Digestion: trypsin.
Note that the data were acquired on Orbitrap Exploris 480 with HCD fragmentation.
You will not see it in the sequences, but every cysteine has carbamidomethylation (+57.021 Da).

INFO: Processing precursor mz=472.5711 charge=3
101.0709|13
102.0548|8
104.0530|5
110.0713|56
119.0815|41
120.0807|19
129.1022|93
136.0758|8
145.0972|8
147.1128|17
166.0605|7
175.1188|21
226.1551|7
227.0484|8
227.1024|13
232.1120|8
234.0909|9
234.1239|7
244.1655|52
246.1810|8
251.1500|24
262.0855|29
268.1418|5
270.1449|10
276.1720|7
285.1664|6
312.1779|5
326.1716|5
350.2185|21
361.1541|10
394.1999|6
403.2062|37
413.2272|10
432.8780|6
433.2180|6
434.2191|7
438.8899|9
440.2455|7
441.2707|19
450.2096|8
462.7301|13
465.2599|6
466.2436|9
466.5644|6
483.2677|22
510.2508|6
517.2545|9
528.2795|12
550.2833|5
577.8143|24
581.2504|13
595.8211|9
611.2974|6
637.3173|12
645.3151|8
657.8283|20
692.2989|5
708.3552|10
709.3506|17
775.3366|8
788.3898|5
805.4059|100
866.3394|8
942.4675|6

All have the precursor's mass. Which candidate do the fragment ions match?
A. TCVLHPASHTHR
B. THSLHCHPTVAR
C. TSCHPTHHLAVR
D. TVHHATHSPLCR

A, i.e. TCVLHPASHTHR.

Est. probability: 99%
Peak identities: y7 805.41; Imm-H 110.07; y7 2+ 403.21; b2 262.09; int. LH 251.15; y10 2+ 577.81; y1 175.12; int. VLH 350.22; y11 2+ 657.83; y8-H2O 2+ 462.73; y5 637.32; y9 2+ 528.28; b3 361.15; y3 413.23; b6 708.36; y11 3+ 438.89; a2 234.09; b5 611.30; precursor-H2O 3+ 466.56; y8 942.47; y7-H2O 2+ 394.20; int. CVLH 510.25; y4 550.28; y2 312.18